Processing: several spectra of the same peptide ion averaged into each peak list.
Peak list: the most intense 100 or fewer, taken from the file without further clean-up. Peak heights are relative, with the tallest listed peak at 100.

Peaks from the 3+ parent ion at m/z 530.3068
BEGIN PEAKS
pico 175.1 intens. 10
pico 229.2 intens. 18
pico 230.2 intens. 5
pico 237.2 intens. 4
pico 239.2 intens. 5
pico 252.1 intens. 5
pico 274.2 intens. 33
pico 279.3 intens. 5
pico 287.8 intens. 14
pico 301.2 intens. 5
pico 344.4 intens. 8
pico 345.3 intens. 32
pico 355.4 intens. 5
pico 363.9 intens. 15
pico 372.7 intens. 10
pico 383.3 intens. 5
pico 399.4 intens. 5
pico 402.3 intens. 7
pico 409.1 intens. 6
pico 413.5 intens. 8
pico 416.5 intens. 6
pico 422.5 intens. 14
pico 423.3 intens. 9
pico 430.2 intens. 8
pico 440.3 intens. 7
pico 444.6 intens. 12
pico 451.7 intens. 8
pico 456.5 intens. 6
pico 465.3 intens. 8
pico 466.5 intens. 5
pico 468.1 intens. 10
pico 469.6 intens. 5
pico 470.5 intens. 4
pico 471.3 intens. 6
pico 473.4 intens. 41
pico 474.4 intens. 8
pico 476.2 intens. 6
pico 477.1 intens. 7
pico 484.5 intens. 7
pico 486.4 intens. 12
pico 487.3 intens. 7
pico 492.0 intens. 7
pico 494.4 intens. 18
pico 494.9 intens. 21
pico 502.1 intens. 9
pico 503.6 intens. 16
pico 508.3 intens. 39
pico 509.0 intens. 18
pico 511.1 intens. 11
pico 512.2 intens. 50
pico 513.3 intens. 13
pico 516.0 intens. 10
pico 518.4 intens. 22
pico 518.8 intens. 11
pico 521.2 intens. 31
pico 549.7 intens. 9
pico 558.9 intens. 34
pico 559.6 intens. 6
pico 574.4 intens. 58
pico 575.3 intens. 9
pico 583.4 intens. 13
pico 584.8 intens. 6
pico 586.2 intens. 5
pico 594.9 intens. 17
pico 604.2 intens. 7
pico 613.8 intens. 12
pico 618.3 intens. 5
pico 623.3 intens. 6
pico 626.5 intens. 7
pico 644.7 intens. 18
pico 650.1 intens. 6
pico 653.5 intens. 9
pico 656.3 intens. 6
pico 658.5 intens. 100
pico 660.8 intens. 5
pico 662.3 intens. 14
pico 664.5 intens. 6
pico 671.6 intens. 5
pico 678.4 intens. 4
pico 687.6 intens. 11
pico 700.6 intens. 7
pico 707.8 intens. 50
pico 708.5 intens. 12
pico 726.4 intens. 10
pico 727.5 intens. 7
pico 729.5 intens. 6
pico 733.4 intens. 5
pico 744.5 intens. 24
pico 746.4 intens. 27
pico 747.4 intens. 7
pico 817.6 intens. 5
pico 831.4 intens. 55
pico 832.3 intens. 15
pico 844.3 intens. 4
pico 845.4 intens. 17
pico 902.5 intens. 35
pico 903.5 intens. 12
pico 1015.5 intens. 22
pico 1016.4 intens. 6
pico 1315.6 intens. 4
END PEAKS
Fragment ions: y1 = 175.1 | y2 = 274.2 | y3 = 345.3 | y4 = 473.4 | y4^2 = 237.2 | y5 = 574.4 | y5^2 = 287.8 | y6 = 687.6 | y7 = 744.5 | y7^2 = 372.7 | y8^2 = 422.5 | y9^2 = 503.6 | y12^2 = 653.5 | b4 = 383.3 | b5 = 512.2 | b6 = 583.4 | b7 = 746.4 | b8 = 845.4 | b9 = 902.5 | b9^2 = 451.7 | b10 = 1015.5 | b10^2 = 508.3 | b11^2 = 558.9 | b13 = 1315.6 | b13^2 = 658.5 | b14^2 = 707.8 | y7-H2O^2 = 363.9 | y9-H2O^2 = 494.9 | y11-H2O^2 = 594.9 | b5-H2O = 494.4 | b12-H2O^2 = 613.8 | y4+i = 474.4 | b5+i = 513.3 | y5+i = 575.3 | b7+i = 747.4 | b9+i = 903.5 | b10+i = 1016.4
Rank 1: LGIVEAYVGITQAVR (secure)
Chemical formula: C72H121N19O21 | Cleavages seen: 12 of 14 | Source protein: Importin subunit beta-1 (kap95, O13864) | Protein's organism: Schizosaccharomyces pombe

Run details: This one is from Schizosaccharomyces pombe. Fragmentation: CID. The fragment scans are low resolution (about ±0.5 m/z).